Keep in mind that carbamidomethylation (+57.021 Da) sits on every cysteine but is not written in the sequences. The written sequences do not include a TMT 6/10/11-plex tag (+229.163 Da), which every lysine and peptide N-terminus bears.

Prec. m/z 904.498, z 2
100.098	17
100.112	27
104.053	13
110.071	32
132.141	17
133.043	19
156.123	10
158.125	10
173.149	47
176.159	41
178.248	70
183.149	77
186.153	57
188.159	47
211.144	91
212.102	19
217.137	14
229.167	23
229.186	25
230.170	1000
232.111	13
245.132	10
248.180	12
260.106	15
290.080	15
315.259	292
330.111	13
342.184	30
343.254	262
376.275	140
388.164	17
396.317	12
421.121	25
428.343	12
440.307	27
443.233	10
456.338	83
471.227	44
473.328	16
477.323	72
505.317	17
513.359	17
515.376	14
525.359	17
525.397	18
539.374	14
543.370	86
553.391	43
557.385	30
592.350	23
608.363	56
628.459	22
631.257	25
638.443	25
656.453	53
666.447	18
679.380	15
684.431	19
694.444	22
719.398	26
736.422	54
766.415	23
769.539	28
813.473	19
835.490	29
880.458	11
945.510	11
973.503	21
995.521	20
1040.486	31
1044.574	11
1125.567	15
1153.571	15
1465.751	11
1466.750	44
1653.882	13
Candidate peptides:
1. LPLMECVQMTK (prob. 0.99)
Elemental formula: C73[13C]8H140N16[15N]2O21S3
Theoretical neutral mass: 1806.9812 Da
Cleavages seen: 10 of 10
Protein's organism: Homo sapiens
Precursor neutral mass: 1806.981 Da
Order not shown by the fragments: none
Fragment matches: {"cleaved tag": 230.170, "a1": 315.259, "b1": 343.254, "y1": 376.275, "y2": 477.323, "y3": 608.363, "y4": 736.422, "internal PLME": 471.227, "b3": 553.391, "internal PLM": 342.184, "y5": 835.490, "b2": 440.307, "y4-NH3": 719.398, "internal PLMEC": 631.257, "internal MEC": 421.121, "b6": 973.503, "y6": 995.521, "b5": 813.473, "b4": 684.431, "imm(C(cam))": 133.043, "a3": 525.397, "internal CVQ": 388.164, "imm(M)": 104.053, "y10": 1465.751, "a6": 945.510}

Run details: Biological source: Homo sapiens. Conditions of this sample: material: secretome (cell culture supernatant). Proteins were cut into peptides with trypsin. Spectrometer: Q Exactive.